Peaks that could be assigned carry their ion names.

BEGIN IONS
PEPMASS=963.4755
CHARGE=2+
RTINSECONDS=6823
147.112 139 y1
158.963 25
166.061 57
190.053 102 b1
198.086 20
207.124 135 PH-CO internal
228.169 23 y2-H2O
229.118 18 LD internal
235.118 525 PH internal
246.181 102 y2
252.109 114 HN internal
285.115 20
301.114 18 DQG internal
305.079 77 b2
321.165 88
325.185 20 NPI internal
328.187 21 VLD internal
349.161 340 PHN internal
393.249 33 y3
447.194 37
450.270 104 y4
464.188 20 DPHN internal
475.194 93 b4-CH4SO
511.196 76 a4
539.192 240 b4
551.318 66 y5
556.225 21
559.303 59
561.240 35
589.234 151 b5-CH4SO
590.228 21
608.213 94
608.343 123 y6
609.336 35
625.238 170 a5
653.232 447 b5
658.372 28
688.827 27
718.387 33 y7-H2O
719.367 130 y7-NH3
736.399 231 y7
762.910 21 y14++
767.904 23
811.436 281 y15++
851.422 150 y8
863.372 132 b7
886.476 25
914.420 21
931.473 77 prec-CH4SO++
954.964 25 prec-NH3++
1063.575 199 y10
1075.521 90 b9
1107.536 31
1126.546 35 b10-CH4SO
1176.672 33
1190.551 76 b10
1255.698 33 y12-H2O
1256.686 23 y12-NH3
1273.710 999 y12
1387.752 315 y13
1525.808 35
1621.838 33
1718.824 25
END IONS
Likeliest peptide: (+42.01)-M(+15.99)DPHNPIVLDQGTGFVK
Confidence: 99%
Competing matches: none
Modified residues: acetylation on the N-terminus and oxidation on M1
Molecular formula: C85H132N22O27S
Mass error: +0.6 ppm
Backbone bonds with an ion: 14 of 16
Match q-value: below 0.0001
Measured neutral mass: 1924.936 Da

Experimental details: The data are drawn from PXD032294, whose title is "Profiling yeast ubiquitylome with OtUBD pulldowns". The sample analysed here came from Saccharomyces cerevisiae. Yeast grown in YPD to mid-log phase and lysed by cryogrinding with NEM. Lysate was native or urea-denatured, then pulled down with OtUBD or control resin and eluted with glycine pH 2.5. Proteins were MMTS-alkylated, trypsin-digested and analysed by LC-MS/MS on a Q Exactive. Recorded for this sample: material: whole cell lysate, affinity pulldown eluate; medium: YPD; time: mid-exponential phase. The proteins were cleaved with trypsin. MS used: Q Exactive.